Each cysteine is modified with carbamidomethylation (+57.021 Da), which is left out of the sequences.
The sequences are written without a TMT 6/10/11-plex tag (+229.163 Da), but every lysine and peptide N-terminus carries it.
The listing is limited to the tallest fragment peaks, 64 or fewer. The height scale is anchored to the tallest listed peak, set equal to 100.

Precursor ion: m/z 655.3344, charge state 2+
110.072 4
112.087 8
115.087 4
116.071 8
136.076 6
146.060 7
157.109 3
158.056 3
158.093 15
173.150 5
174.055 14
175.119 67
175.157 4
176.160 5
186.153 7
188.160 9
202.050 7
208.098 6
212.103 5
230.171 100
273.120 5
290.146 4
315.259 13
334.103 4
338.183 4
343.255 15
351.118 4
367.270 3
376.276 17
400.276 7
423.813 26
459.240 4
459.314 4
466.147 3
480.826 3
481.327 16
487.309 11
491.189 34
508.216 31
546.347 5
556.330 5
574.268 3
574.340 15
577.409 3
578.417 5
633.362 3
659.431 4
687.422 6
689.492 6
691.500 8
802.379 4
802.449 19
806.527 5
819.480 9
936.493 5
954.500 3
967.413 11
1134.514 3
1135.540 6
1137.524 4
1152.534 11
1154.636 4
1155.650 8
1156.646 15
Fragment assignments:
112.087 → immonium R-17
157.109 → y1-18
158.093 → y1-17
175.119 → y1
230.171 → whole tag
273.120 → y2-17
290.146 → y2
315.259 → a1
334.103 → int. DW[+31.9898]
343.255 → b1
400.276 → b2
459.314 → a3
487.309 → b3
491.189 → y3-17
508.216 → y3
546.347 → a4
556.330 → b4-18
574.340 → b4
659.431 → a5
687.422 → b5
802.449 → b6
967.413 → y8
1135.540 → b8
Proposed peptide: LGSSLDW[+31.9898]DR (confidence 0.90)
Formula: C53[13C]4H89N14[15N]O20
Precursor mass error: +2.3 ppm
Explained intensity: 59%
Cleavages seen: 8 of 8
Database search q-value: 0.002

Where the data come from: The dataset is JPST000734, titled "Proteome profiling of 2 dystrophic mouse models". Sample origin: Mus musculus. Recorded for this sample: strain: C57BL/6 background; material: tibialis anterior muscle; health: mixed: healthy and Duchenne muscular dystrophy models; multiplexed genotypes: wild type, mdx, mdx52 (3 mice each); fraction: IEF fraction 29. Digested with trypsin. Tandem mass spectra were obtained on Q Exactive by means of HCD fragmentation.